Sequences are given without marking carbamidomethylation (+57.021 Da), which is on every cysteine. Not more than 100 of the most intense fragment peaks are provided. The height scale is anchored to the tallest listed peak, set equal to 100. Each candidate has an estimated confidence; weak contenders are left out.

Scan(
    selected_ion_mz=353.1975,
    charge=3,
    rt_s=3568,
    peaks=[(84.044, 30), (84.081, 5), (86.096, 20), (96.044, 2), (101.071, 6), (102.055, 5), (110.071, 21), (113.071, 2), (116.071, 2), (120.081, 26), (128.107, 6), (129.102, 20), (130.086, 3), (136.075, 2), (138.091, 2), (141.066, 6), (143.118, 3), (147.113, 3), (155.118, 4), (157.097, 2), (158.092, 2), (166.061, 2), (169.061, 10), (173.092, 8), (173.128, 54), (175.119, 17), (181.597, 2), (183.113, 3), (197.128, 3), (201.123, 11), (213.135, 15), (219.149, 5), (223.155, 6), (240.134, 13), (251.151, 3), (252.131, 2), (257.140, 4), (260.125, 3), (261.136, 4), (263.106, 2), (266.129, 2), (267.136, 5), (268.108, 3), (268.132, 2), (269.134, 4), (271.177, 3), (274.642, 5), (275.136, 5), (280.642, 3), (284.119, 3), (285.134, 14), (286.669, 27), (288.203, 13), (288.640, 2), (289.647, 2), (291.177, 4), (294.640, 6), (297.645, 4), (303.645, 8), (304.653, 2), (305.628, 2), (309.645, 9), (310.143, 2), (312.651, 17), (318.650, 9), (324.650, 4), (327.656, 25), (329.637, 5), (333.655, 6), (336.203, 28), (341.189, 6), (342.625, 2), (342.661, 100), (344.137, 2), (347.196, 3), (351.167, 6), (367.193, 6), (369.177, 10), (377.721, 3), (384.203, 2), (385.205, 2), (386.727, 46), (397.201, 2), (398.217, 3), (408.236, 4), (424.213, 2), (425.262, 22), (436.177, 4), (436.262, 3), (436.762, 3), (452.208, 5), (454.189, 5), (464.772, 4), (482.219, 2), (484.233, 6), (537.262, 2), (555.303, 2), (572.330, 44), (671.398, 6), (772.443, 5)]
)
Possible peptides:
1) EGVTVFHIR (confident)
PTMs: none
Bonds covered: 8 of 8
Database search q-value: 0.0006
Protein match: Asporin (ASPN, Q9BXN1)
Protein's organism: Homo sapiens
Measured neutral mass: 1056.571 Da
Peptide ends: one end was not made by the enzyme
Order taken from the database: none
Labelled peaks:
imm E-H2O: 84.044
imm L/I: 86.096
a(1): 102.055
imm H: 110.071
imm F: 120.081
y(1)-NH3: 158.092
b(2)-H2O: 169.061
y(1): 175.119
y(3)++: 213.135
b(3)-H2O: 268.132
y(2)-NH3: 271.177
y(4)++: 286.669
y(2): 288.203
y(7)+++: 291.177
y(5)++: 336.203
precursor-H2O+++: 347.196
b(4)-H2O: 369.177
y(6)-H2O++: 377.721
internal VFH: 384.203
y(6)++: 386.727
internal FHI: 398.217
y(3)-NH3: 408.236
y(3): 425.262
y(7)++: 436.262
y(7)++ isotope: 436.762
y(8)++: 464.772
y(4)-NH3: 555.303
y(4): 572.330
y(5): 671.398
y(6): 772.443

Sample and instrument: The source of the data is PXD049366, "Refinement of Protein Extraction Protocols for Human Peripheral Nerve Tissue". The sample originates from Homo sapiens. Sample details: material: sural nerve tissue, fresh frozen; extract: RIPA buffer then 8 M urea, Bullet Blender; dose: 4700 µg tissue. The proteins had been digested by trypsin. MS/MS on Orbitrap Eclipse, fragmentation by HCD.